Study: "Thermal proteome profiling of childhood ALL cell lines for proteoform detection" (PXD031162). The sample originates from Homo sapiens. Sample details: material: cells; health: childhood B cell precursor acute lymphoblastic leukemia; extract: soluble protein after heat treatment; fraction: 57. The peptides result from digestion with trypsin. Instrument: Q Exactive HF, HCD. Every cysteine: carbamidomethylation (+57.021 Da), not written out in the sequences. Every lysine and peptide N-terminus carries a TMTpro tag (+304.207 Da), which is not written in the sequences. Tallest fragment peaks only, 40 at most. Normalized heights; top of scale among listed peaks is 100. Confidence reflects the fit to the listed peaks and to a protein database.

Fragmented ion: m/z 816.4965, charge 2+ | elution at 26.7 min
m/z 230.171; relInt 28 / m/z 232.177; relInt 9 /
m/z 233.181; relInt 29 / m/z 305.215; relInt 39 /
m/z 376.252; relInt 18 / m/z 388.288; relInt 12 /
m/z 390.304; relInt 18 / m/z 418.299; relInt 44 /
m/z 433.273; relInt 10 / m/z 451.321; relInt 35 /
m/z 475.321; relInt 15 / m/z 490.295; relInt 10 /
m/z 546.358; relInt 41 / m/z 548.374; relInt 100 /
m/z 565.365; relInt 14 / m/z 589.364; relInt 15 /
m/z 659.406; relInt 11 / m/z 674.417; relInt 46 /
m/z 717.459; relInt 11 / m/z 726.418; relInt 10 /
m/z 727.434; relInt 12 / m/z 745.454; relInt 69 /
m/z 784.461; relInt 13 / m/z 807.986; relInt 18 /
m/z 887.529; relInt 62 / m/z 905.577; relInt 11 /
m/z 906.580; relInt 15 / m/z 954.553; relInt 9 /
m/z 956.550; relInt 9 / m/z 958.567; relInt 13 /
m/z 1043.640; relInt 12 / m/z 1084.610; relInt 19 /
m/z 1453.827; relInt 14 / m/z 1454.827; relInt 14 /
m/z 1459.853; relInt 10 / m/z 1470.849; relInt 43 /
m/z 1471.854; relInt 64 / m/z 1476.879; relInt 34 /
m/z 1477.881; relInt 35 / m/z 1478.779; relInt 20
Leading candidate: LQQAPNQPK, strong
Chemical formula: C60[13C]14H124N16[15N]4O20; Monoisotopic mass: 1630.9652 Da; Error: +8.1 ppm; Explained intensity: 51%; Bonds covered: 7 of 8; Source protein: BRCA2-interacting transcriptional repressor EMSY (EMSY, Q7Z589); Location: 1058-1066; Species: Homo sapiens; Order not fixed by the main ion series: P5-N6
Peak assignments: 305.215 (tag ion); 390.304 (a1); 418.299 (b1); 451.321 (y1); 546.358 (b2); 548.374 (y2); 659.406 (y3-NH3); 674.417 (b3); 717.459 (a4); 745.454 (b4); 887.529 (y5); 956.550 (b6); 958.567 (y6); 1084.610 (b7)